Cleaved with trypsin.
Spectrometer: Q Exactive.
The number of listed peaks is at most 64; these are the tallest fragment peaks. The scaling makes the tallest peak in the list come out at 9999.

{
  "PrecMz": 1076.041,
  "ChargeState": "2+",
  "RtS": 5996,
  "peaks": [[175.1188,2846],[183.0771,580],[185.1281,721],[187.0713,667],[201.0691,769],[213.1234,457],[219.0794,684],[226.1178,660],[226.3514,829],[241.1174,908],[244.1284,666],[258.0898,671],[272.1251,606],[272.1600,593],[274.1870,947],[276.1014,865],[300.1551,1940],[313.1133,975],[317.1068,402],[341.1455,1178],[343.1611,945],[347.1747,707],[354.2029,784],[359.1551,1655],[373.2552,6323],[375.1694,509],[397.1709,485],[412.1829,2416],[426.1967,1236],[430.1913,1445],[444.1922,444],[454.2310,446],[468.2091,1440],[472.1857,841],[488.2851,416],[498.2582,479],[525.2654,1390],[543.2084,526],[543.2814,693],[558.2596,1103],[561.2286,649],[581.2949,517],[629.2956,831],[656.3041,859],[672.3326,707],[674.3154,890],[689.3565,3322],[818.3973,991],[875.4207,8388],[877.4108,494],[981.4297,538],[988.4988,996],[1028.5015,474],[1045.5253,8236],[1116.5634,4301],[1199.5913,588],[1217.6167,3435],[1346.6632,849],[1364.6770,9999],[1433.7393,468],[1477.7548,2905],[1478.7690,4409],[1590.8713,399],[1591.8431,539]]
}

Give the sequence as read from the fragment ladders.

The precursor at m/z 1076.041 with charge 2+ has a neutral mass of 2150.067 Da.

The y series is read from the C-terminus and starts from water plus a proton (19.018):
y1 175.1188: +156.1010 = R
y2 274.1870: +99.0682 = V
y3 373.2552: +99.0682 = V
y4 488.2851: +115.0299 = D
y6 689.3565: +201.0714 = a gap that fits N + S (order open)
y7 818.3973: +129.0408 = E
y8 875.4207: +57.0234 = G
y9 988.4988: +113.0781 = L/I
y10 1045.5253: +57.0265 = G
y11 1116.5634: +71.0381 = A
y12 1217.6167: +101.0533 = T
y13 1364.6770: +147.0603 = F
y14 1477.7548: +113.0778 = L/I
Last y ion to MH+: 673.32 = residues left unassigned

b ions, from the N-terminus, starting at a proton (1.007):
b2 219.0794: +218.0721 = a gap that fits A + M(+15.99), or M + S (order open)
b3 276.1014: +57.0220 = G
b4 375.1694: +99.0680 = V
b6 561.2286: +186.0592 = a gap that fits A + D, or E + G (order open)
b7 674.3154: +113.0868 = L/I

Sequence with mass gaps: [gap 218.0721]GV[gap 186.0592]LLFTAGLGE[gap 201.0714]DVVR. Each L may be isoleucine.

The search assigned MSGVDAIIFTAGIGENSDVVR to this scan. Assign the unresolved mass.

218.0721 = MS (calculated 218.073)
186.0592 = DA (calculated 186.064)
201.0714 = NS (calculated 201.075)
Whole peptide: calculated 2150.068 Da, measured 2150.067.

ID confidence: firm, 99%
Assignments:
175.12 → y1
185.13 → internal-AI
187.07 → internal-DA
201.07 → b2-H2O
219.08 → b2
226.12 → internal-SGV-H2O
244.13 → internal-SGV
258.09 → b3-H2O
272.13 → internal-GVD
274.19 → y2
276.10 → b3
300.16 → internal-DAI
317.11 → internal-NSD
343.16 → internal-GVDA
347.17 → a4
359.16 → internal-SGVD
373.26 → y3
375.17 → b4
472.19 → b5-H2O
488.29 → y4
561.23 → b6
656.30 → b7-H2O
672.33 → y6-NH3
674.32 → b7
689.36 → y6
818.40 → y7
875.42 → y8
988.50 → y9
1028.50 → y10-NH3
1045.53 → y10
1116.56 → y11
1199.59 → y12-H2O
1217.62 → y12
1346.66 → y13-H2O
1364.68 → y13
1477.75 → y14
1478.77 → y14 isotope